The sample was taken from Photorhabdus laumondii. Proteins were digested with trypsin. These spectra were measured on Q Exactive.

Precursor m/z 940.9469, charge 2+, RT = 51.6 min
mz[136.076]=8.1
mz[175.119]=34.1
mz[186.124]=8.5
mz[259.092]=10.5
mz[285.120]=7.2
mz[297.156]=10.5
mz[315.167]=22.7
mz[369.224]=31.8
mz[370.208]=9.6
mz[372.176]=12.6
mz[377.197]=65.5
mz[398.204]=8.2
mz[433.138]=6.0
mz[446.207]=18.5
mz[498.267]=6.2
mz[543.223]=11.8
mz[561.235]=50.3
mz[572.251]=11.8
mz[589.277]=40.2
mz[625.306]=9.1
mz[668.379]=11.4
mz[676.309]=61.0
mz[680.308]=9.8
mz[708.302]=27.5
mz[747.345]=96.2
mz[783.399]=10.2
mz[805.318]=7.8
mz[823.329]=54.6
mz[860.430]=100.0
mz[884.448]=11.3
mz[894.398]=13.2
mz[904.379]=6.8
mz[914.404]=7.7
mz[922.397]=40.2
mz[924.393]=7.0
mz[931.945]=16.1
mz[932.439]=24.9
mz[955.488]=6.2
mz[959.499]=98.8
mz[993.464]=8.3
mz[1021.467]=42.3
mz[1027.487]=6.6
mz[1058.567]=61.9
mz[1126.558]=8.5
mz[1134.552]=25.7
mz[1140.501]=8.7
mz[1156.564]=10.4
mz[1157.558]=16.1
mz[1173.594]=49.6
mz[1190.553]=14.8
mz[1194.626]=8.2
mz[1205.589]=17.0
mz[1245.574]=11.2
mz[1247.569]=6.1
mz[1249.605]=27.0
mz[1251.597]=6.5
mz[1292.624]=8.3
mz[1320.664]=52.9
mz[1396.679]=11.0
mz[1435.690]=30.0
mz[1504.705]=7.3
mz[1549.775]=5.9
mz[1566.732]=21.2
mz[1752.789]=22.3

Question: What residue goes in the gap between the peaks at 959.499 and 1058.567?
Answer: Observed difference: 99.068. Matching residue: valine (V). Residue mass: 99.068.

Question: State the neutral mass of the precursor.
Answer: With 1.00728 as the proton mass, (m/z − 1.00728) × 2 = 1879.879 Da.

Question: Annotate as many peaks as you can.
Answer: 175.12 y(1) +R; 377.20 y(3) +AM; 589.28 y(5) +PD; 676.31 y(6) +S; 747.35 y(7) +A; 860.43 y(8) +I; 959.50 y(9) +V; 1058.57 y(10) +V; 1173.59 y(11) +D; 1320.66 y(12) +F; 1435.69 y(13) +D; 1566.73 y(14) +M; 1752.79 y(16) +GE; 186.12 b(2) +KG; 315.17 b(3) +E; 446.21 b(4) +M; 561.24 b(5) +D; 708.30 b(6) +F; 823.33 b(7) +D; 922.40 b(8) +V; 1021.47 b(9) +V; 1134.55 b(10) +I; 1205.59 b(11) +A; 1292.62 b(12) +S; 1504.71 b(14) +PD; 572.25 y(5)-NH3; 1156.56 y(11)-NH3; 297.16 b(3)-H2O; 543.22 b(5)-H2O; 805.32 b(7)-H2O; 904.38 b(8)-H2O; 680.31 a(6); 894.40 a(8); 993.46 a(9); 931.95 precursor-H2O^2; 932.44 precursor-NH3^2; 433.14 GEMD internal

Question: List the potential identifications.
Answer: KGEMDFDVVIASPDAMR
Confidence: 99%

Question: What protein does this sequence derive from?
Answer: Large ribosomal subunit protein uL1 (rplA, Q7N9A7), residues 106 to 122.

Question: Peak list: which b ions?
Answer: b2, b3, b4, b5, b6, b7, b8, b9, b10, b11, b12 and b14.

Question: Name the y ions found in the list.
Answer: y1, y3, y5, y6, y7, y8, y9, y10, y11, y12, y13, y14 and y16.